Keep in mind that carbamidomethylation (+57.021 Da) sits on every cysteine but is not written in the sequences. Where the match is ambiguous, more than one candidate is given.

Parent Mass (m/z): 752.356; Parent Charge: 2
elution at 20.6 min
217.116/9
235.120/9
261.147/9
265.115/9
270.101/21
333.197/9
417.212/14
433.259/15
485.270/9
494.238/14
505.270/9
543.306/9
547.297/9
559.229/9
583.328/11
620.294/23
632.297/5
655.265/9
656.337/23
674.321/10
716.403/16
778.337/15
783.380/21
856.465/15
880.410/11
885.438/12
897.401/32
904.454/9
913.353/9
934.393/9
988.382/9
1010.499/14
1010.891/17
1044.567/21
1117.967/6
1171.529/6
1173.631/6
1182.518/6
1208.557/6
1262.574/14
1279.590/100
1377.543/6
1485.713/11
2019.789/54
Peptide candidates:
1) (pyro)-QLPGDINYDATTGR, 0.99
Molecular formula: C64H98N18O24 | Bonds covered: 8 of 13 | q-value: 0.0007 | Precursor neutral mass: 1502.697 Da | Order taken from the database: Q1-L2, G4-D5, A10-T11, T12-R14
Annotated peaks: 333.20 y3 | 417.21 y4-17 | 494.24 b5 | 505.27 y5 | 620.29 y6 | 783.38 y7 | 880.41 y8-17 | 897.40 y8 | 1010.50 y9 | 1171.53 b11 | 1182.52 y11 | 1262.57 y12-17 | 1279.59 y12

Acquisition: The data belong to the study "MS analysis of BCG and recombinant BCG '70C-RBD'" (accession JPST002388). The study checks expression of a recombinant fusion protein (MPB70 C-terminal region with the SARS-CoV-2 spike receptor-binding domain) in Mycobacterium bovis BCG. Culture filtrate and cell lysate of parental BCG and recombinant BCG 70C-RBD were separated by SDS-PAGE, and bands near 40 and 60 kDa were analysed by LC-MS/MS. Sample conditions: organism: Mycobacterium bovis BCG; medium: Sauton medium; extract: SDS-PAGE gel band, in-gel trypsin digest. Proteins were subjected to digestion with trypsin. Instrument = TripleTOF 5600.